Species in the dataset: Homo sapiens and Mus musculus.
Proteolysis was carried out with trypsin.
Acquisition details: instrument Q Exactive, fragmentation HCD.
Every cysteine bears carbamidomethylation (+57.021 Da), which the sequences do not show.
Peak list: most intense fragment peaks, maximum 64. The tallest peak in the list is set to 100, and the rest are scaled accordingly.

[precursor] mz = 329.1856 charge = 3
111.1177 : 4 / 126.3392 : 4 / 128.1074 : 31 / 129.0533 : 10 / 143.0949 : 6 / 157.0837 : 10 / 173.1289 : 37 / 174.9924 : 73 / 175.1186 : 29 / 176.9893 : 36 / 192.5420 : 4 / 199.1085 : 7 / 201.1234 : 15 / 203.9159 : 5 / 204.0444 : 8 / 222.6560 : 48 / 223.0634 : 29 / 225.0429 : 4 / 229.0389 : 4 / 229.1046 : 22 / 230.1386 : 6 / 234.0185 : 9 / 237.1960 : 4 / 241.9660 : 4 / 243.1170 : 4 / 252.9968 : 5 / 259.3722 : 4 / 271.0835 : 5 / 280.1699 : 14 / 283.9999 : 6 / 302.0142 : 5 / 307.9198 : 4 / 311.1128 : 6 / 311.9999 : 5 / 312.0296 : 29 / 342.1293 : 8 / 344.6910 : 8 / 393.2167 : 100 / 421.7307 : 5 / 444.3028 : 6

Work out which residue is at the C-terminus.
Arginine, R.

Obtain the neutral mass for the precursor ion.
984.535 Da, where the mass equals 3 times (m/z − 1.00728).

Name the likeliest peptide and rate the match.
- VTPEDLRR [confident]

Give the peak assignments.
173.13 -> a2, 175.12 -> y1, 199.11 -> int TP, 201.12 -> b2, 222.66 -> y3++, 280.17 -> y4++, 342.13 -> int PED, 344.69 -> y5++, 393.22 -> y6++, 444.30 -> y3

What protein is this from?
Interleukin-1 receptor accessory protein (Il1rap, Q61730, Mus musculus), residues 321 to 328.

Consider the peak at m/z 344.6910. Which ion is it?
At m/z 344.6910: y5++, corresponding to the last 5 residues (EDLRR), charge 2+.

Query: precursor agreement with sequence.
Against the calculated m/z of 329.1857, the error is -0.3 ppm.

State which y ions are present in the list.
y1, y3, y4, y5 and y6.